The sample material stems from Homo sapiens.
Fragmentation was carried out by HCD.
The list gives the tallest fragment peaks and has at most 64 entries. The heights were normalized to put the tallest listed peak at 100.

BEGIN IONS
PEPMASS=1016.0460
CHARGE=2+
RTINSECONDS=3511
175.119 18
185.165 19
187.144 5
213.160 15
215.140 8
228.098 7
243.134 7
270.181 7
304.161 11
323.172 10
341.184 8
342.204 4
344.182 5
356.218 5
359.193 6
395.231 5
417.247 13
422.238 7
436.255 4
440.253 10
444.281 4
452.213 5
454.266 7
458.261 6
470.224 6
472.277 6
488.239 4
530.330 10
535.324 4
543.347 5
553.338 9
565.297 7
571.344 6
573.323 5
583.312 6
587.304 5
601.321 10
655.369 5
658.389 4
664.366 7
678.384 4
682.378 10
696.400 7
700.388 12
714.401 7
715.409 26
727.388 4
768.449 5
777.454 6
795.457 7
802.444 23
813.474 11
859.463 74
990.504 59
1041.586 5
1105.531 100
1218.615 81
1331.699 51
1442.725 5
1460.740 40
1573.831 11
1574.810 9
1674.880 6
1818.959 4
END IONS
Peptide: VLGSTLELLDMGSGQLLER [near certain]
Elemental formula: C87H151N23O30S | Theoretical neutral mass: 2030.0718 Da | Backbone bonds with an ion: 17 of 18 | Source protein: BLOC-2 complex member HPS6 (HPS6, Q86YV9) | Location: 327-345 | Stretches of unproven order: V1-L2
Labelled peaks:
175.12 → y1
304.16 → y2
417.25 → y3
530.33 → y4
658.39 → y5
715.41 → y6
802.44 → y7
859.46 → y8
990.50 → y9
1105.53 → y10
1218.62 → y11
1331.70 → y12
1460.74 → y13
1573.83 → y14
1674.88 → y15
213.16 → b2
270.18 → b3
458.26 → b5
571.34 → b6
700.39 → b7
813.47 → b8
1041.59 → b10
1442.73 → y13-H2O
440.25 → b5-H2O
553.34 → b6-H2O
682.38 → b7-H2O
795.46 → b8-H2O
185.17 → a2
543.35 → a6
187.14 → int(TL-CO)
215.14 → int(TL)
243.13 → int(LE)
342.20 → int(LLD)
344.18 → int(TLE)
356.22 → int(LEL)
359.19 → int(LGST)